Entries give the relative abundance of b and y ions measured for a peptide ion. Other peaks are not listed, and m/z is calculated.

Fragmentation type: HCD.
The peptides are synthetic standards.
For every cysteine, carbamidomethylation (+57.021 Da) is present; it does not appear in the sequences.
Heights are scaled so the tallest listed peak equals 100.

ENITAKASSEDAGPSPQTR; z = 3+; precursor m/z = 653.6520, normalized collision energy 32
175.119 = 4 "y1"
244.093 = 33 "b2"
251.143 = 17 "y4 2+"
276.167 = 3 "y2"
294.659 = 3 "y5 2+"
343.185 = 44 "y6 2+"
357.177 = 5 "b3"
371.696 = 13 "y7 2+"
404.225 = 3 "y3"
407.214 = 1 "y8 2+"
458.225 = 3 "b4"
501.278 = 64 "y4"
529.262 = 3 "b5"
573.767 = 4 "b11 2+"
588.310 = 29 "y5"
685.363 = 100 "y6"
715.847 = 9 "y14 2+"
728.394 = 3 "b7"
742.384 = 74 "y7"
751.366 = 7 "y15 2+"
801.890 = 16 "y16 2+"
813.421 = 21 "y8"
815.426 = 3 "b8"
858.432 = 10 "y17 2+"
928.448 = 13 "y9"
1031.500 = 3 "b10"
1057.491 = 3 "y10"
1144.523 = 4 "y11"
1146.527 = 7 "b11"
1217.564 = 3 "b12"
1231.555 = 9 "y12"
1274.586 = 4 "b13"
1302.592 = 7 "y13"

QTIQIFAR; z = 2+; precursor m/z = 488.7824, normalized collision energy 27
175.119 = 44 "y1"
230.114 = 20 "b2"
246.156 = 29 "y2"
317.687 = 9 "y5 2+"
343.198 = 14 "b3"
374.229 = 9 "y6 2+"
393.224 = 100 "y3"
471.256 = 22 "b4"
506.309 = 86 "y4"
634.367 = 91 "y5"
747.451 = 73 "y6"
848.499 = 18 "y7"

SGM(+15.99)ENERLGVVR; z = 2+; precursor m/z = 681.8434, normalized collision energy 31
145.061 = 4 "b2"
175.119 = 100 "y1"
274.187 = 13 "y2"
292.096 = 6 "b3"
350.235 = 33 "y6 2+"
373.256 = 4 "y3"
414.756 = 8 "y7 2+"
421.139 = 3 "b4"
430.277 = 24 "y4"
471.778 = 49 "y8 2+"
495.719 = 2 "b9 2+"
535.182 = 2 "b5"
536.299 = 12 "y9 2+"
543.361 = 21 "y5"
545.253 = 7 "b10 2+"
609.817 = 4 "y10 2+"
638.327 = 2 "y11 2+"
664.224 = 4 "b6"
699.462 = 9 "y6"
820.325 = 5 "b7"
990.431 = 5 "b9"
1089.499 = 11 "b10"
1188.568 = 18 "b11"

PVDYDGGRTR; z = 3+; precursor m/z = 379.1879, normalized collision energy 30
175.119 = 26 "y1"
197.128 = 7 "b2"
273.659 = 98 "y5 2+"
276.167 = 4 "y2"
312.155 = 5 "b3"
331.172 = 12 "y6 2+"
412.704 = 98 "y7 2+"
470.218 = 100 "y8 2+"
519.752 = 97 "y9 2+"
546.311 = 5 "y5"
590.246 = 1 "b5"
661.338 = 4 "y6"
824.401 = 1 "y7"

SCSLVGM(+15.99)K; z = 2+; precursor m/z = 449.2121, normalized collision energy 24
147.113 = 5 "y1"
248.070 = 52 "b2"
294.148 = 3 "y2"
335.102 = 10 "b3"
351.170 = 28 "y3"
405.696 = 18 "y7 2+"
448.186 = 5 "b4"
450.238 = 24 "y4"
547.254 = 2 "b5"
563.322 = 18 "y5"
650.354 = 100 "y6"
810.385 = 2 "y7"

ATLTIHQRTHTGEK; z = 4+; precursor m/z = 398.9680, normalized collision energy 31
147.113 = 17 "y1"
173.092 = 19 "b2"
276.155 = 3 "y2"
333.177 = 13 "y3"
365.188 = 20 "y9 3+"
402.883 = 10 "y10 3+"
414.720 = 5 "y7 2+"
434.225 = 17 "y4"
436.565 = 28 "y11 3+"
474.260 = 20 "y12 3+"
478.749 = 24 "y8 2+"
507.943 = 3 "y13 3+"
547.279 = 97 "y9 2+"
571.283 = 4 "y5"
603.821 = 46 "y10 2+"
654.344 = 100 "y11 2+"
672.331 = 3 "y6"
710.886 = 8 "y12 2+"
828.432 = 4 "y7"
956.491 = 9 "y8"
1093.550 = 5 "y9"